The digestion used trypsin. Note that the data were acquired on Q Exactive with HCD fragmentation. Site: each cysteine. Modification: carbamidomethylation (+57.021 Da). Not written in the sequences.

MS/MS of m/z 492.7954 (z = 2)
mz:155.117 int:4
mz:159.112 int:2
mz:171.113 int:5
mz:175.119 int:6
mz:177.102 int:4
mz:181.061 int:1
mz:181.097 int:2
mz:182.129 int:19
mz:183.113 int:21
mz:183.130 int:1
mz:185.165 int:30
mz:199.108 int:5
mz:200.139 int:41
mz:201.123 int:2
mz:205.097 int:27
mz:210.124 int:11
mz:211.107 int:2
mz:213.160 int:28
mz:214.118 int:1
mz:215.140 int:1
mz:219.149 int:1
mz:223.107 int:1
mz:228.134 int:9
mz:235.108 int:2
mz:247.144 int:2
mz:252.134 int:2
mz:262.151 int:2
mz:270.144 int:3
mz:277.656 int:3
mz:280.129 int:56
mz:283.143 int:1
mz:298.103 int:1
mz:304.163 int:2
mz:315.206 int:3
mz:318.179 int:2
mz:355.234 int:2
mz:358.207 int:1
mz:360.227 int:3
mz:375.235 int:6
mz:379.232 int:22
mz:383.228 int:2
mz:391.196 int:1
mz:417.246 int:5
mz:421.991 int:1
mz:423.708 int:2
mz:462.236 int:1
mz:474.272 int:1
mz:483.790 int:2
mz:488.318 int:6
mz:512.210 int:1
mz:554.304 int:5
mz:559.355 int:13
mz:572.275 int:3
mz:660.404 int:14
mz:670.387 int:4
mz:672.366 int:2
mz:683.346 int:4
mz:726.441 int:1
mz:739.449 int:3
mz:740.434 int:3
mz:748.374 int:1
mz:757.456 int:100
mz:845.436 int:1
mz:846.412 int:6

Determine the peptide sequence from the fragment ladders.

A precursor at m/z 492.7954 with charge 2+ means a neutral mass of 983.576 Da.

Here is the y series, read from the C-terminus and starting from water plus a proton (19.018):
y1 175.119: +156.101 = R
y2 262.151: +87.032 = S
y3 375.235: +113.084 = L/I
y4 488.318: +113.083 = L/I
y5 559.355: +71.037 = A
y6 660.404: +101.049 = T
y7 757.456: +97.052 = P
Beyond the last y ion, up to the whole peptide (MH+): 227.13 = a gap that fits A + R, or L/I + N, or Q + V (order open)

That gives <gap 227.13>PTALLSR; these steps do not settle the rest. Each L may be isoleucine.

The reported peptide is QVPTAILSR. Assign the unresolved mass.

The gap of 227.13 is QV, calculated 227.127.
Calculated mass 983.576 Da; observed 983.576 Da.

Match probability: 99%
Annotation: {"175.119": "y1", "262.151": "y2", "375.235": "y3", "488.318": "y4", "559.355": "y5", "660.404": "y6", "757.456": "y7", "379.232": "y7 2+", "228.134": "b2", "358.207": "y3-NH3", "739.449": "y7-H2O", "740.434": "y7-NH3", "210.124": "b2-H2O", "211.107": "b2-NH3", "200.139": "a2", "483.790": "prec-H2O 2+", "171.113": "int. PT-CO", "181.097": "int. PT-H2O", "183.113": "int. LS-H2O", "199.108": "int. PT", "201.123": "int. LS", "252.134": "int. PTA-H2O", "270.144": "int. PTA", "383.228": "int. PTAI"}